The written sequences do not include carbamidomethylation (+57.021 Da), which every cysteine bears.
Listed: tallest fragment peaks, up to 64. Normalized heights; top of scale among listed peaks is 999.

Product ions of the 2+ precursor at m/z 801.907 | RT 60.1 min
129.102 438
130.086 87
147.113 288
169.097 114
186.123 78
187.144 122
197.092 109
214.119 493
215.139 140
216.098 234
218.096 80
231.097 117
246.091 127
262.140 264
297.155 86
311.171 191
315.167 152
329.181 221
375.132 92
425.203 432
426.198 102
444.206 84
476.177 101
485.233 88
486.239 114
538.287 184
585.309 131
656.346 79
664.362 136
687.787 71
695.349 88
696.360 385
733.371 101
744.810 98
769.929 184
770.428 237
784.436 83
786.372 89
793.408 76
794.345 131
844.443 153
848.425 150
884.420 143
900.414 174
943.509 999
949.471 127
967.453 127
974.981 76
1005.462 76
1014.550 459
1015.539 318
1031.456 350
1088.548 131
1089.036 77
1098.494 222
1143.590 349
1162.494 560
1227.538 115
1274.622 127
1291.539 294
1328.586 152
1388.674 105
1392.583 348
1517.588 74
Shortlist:
#1 ITNMEAPLTEEQVK, 99%
Monoisotopic mass: 1601.7971 Da
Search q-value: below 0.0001
Precursor neutral mass: 1601.799 Da
Stretches of unproven order: I1-T2, P7-L8, T9-V13
Peaks accounted for: 943.509 y8; 1014.550 y9; 129.102 y1-H2O; 1143.590 y10; 147.113 y1; 329.181 b3; 311.171 b3-H2O; 215.139 b2; 1274.622 y11; 187.144 a2; 1388.674 y12; 733.371 y6; 476.177 internal TNME; 375.132 internal NME; 130.086 y1-NH3

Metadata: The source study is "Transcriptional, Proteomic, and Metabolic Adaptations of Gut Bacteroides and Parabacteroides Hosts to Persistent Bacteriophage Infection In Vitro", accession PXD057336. Proteins were proteolysed with trypsin. Recorded with HCD fragmentation (instrument: Orbitrap Exploris 480).